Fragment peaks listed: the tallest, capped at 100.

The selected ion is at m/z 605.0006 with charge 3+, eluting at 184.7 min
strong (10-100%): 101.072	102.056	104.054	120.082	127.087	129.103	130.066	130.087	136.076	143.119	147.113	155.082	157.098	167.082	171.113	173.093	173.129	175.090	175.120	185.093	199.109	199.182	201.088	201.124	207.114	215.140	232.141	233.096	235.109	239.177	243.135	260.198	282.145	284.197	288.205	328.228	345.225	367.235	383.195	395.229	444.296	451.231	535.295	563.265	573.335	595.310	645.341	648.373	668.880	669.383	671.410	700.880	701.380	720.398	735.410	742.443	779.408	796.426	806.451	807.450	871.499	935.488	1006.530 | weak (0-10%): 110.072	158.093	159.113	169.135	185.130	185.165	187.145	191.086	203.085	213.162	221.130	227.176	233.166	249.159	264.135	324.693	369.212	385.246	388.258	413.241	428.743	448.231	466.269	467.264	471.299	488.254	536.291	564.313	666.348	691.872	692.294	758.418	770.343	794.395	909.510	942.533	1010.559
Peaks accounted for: y1 = 147.113; y2 = 260.198; y3 = 388.258; y4 = 535.295; y5 = 648.373; y5++ = 324.693; y6 = 735.410; y7 = 806.451; y8 = 935.488; y9 = 1006.530; y13++ = 700.880; b2 = 171.113; b3 = 284.197; b4 = 413.241; y1-H2O = 129.103; y1-NH3 = 130.087; y6-CH4SO = 671.410; y9-CH4SO = 942.533; y11-NH3++ = 595.310; y13-CH4SO++ = 668.880; y13-H2O++ = 691.872; b4-H2O = 395.229; a2 = 143.119; a4 = 385.246; internal-PPS-H2O = 264.135; internal-PPS = 282.145; internal-PSLA = 369.212; internal-PPSLA = 466.269; imm. Q = 101.072; imm. E = 102.056; imm. M = 104.054; y13++ 13C = 701.380
Peptide: GLLEPPSLAEASLM(+15.99)QLK
Reliability: 0.99
PTMs: oxidation on M14
Calculated monoisotopic mass: 1811.9703 Da
Error: +5.3 ppm
Intensity explained: 40%
Bonds covered: 12 of 16
Source protein: Hydroxyproline dehydrogenase (PRODH2, Q9UF12)
Location: 144-160
Neutral mass: 1811.980 Da
Order not shown by the fragments: G1-L2, P5-L8

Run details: The sample originates from Homo sapiens. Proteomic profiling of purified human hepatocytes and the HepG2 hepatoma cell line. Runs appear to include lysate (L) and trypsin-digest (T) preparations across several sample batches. Sample conditions: method: Q Exactive, LC-MS/MS. The digesting enzyme was trypsin. The data were collected using HCD fragmentation.